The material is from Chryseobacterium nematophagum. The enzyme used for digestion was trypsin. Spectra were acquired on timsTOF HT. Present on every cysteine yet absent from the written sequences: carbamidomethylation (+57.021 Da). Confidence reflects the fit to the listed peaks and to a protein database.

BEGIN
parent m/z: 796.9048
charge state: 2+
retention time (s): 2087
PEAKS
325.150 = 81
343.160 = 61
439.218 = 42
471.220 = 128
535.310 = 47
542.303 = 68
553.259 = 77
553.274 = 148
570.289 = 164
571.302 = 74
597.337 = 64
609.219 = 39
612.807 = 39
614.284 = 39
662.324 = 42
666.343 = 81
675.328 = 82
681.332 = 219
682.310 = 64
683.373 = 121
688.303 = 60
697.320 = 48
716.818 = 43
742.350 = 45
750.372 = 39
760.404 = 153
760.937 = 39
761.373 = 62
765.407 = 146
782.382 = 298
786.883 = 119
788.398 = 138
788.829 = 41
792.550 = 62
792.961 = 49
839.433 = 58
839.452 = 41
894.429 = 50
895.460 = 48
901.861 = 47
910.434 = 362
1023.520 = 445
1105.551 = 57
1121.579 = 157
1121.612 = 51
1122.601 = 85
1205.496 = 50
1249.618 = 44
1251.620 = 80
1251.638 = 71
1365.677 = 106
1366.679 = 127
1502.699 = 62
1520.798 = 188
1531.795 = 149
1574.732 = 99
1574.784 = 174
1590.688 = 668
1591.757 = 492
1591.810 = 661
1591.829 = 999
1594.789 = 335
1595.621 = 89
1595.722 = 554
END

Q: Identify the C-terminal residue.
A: Arginine [R].

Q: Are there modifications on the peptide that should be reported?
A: Negative.

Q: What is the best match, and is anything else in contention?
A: {"NINEVLQTQNYTR": 0.99}

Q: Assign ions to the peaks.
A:
ion	m/z
y8	1023.520
y7	910.434
y6	782.382
y5	681.332
b5	570.289
y4	553.274
p-NH3^2+	788.398
b4	471.220
y11 iso1	1366.679
b6	683.373
y11	1365.677
y9	1122.601
b3-NH3	325.150
b6-NH3	666.343
b5-NH3	553.259
y10	1251.638
internal NEV	343.160
b8-NH3	895.460